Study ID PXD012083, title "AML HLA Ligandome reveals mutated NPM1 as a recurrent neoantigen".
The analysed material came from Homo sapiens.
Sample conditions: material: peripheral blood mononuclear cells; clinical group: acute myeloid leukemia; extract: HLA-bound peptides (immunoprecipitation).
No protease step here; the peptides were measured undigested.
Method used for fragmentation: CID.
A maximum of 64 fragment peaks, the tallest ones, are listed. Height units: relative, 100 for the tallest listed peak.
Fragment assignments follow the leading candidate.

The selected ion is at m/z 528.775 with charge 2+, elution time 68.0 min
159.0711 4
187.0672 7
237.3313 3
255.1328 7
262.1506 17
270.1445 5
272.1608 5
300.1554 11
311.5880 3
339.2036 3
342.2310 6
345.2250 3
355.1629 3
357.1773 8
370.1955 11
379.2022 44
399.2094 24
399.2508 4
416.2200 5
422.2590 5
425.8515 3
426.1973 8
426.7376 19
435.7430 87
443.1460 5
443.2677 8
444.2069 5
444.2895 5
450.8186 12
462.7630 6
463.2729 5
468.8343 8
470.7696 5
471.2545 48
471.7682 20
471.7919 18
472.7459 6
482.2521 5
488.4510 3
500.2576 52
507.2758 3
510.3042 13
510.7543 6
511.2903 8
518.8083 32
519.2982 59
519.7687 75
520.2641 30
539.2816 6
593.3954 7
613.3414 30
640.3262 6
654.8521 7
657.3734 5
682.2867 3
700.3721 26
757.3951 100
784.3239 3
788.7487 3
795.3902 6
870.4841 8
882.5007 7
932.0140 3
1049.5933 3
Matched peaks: 262.1506 -> y2+, 399.2094 -> y3+, 500.2576 -> y4+, 613.3414 -> y5+, 700.3721 -> y6+, 757.3951 -> y7+, 379.2022 -> y7++, 870.4841 -> y8+, 435.7430 -> y8++, 300.1554 -> b3+, 357.1773 -> b4+, 444.2069 -> b5+, 370.1955 -> y7-H2O++, 426.7376 -> y8-H2O++, 426.1973 -> b5-H2O+, 539.2816 -> b6-H2O+, 640.3262 -> b7-H2O+, 272.1608 -> a3+, 519.7687 -> precursor-H2O++, 520.2641 -> precursor-NH3++
Rank 1: DALGSLTHSR
Match probability: 0.99
Other possibilities: none in contention
Intensity explained: 60%
Backbone bonds with an ion: 7 of 9
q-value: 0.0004
Source protein: Alpha-actinin-4 (ACTN4, O43707)
Residues: 503-512
Measured neutral mass: 1055.535 Da
Stretches of unproven order: D1-A2, S9-R10